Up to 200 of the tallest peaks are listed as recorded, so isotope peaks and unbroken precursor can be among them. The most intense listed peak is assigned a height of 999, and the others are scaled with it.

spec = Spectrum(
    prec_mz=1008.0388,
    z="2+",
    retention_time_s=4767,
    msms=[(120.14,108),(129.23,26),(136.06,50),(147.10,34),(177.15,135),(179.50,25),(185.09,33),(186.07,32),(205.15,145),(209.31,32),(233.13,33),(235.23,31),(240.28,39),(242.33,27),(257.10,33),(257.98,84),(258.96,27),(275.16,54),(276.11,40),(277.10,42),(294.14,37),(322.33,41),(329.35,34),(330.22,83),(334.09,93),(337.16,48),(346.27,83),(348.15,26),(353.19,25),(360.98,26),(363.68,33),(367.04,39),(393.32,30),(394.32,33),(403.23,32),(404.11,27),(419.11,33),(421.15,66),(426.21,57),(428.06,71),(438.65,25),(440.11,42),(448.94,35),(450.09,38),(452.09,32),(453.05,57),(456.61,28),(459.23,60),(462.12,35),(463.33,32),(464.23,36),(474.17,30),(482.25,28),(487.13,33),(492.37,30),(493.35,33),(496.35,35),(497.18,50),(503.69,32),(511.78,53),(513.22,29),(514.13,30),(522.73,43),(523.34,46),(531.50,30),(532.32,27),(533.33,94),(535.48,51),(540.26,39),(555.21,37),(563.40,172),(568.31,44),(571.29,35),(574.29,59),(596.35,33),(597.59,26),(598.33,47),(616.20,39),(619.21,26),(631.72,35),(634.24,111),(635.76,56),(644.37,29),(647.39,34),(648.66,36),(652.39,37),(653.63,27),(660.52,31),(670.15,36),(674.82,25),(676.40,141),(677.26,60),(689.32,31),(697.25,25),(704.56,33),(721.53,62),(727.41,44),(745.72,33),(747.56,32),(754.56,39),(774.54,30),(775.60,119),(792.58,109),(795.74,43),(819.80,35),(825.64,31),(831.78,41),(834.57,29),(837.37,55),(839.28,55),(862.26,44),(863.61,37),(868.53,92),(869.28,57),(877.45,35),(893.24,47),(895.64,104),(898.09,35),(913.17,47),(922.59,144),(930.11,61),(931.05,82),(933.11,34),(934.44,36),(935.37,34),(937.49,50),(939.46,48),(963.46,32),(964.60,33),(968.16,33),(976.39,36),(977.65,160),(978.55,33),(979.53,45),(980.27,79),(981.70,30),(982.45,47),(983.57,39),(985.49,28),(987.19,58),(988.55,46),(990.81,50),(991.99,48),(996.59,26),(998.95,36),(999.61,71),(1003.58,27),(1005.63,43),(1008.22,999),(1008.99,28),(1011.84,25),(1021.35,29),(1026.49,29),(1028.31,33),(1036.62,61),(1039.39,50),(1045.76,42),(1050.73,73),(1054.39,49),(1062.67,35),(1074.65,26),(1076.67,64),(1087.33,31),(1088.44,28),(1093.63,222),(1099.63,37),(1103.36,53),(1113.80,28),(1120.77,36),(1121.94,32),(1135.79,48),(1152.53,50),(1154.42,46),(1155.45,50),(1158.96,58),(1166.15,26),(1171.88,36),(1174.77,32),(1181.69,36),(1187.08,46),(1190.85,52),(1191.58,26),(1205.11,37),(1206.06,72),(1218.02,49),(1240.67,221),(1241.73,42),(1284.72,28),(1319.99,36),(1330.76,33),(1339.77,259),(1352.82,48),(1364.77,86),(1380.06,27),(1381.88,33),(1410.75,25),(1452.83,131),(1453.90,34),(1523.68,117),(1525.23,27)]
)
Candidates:
  LGAIHAIVFGGFSPDSLASR (90%)
PTMs: none
Molecular formula: C92H143N25O26
Calculated mass: 2014.0636 Da
Protein: Acetyl-coenzyme A synthetase (acsA, A9W5V0)
Protein positions: 154-173
Organism: Methylorubrum extorquens
Measured neutral mass: 2014.063 Da
Peak annotations: 120.14 [F immonium] | 492.37 [b5] | 533.33 [y5] | 563.40 [b6] | 676.40 [b7] | 677.26 [b7 isotope] | 747.56 [a8] | 775.60 [b8] | 922.59 [b9] | 979.53 [y9] | 1093.63 [y11] | 1240.67 [y12] | 1241.73 [y12 isotope] | 1339.77 [y13] | 1452.83 [y14] | 1453.90 [y14 isotope] | 1523.68 [y15]

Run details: Derived from Methylorubrum extorquens PA1. Experimental condition: strain: PA1; material: bacterial cells; setting: in planta (Arabidopsis thaliana phyllosphere). Enzymatic digestion was performed using trypsin. Instrument and fragmentation method: Orbitrap Fusion, HCD. Fragments were measured at unit resolution, so match them within 0.5 m/z.